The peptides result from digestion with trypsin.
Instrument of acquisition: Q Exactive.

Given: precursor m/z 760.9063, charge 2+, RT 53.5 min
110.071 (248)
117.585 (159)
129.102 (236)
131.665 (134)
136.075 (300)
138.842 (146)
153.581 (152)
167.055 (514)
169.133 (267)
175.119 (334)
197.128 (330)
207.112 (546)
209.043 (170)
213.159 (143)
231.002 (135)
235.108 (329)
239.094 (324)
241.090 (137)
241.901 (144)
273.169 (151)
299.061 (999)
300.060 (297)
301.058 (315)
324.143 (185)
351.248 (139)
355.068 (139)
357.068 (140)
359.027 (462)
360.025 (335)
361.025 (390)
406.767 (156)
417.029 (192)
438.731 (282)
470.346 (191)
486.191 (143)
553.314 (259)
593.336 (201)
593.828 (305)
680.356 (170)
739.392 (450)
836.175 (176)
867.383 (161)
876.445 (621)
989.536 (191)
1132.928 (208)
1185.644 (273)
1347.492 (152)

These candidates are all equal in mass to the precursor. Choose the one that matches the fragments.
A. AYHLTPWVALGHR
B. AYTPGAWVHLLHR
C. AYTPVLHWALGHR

It is C, AYTPVLHWALGHR. How many b and y ions does each candidate match? 3 for A, 4 for B and 9 for C.

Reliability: 0.99
Interpreted peaks:
ion	m/z
y1+	175.119
y5+	553.314
y6+	739.392
y7+	876.445
y7++	438.731
y8+	989.536
y10+	1185.644
y10++	593.336
b2+	235.108
a2+	207.112
immonium H	110.071
immonium Y	136.075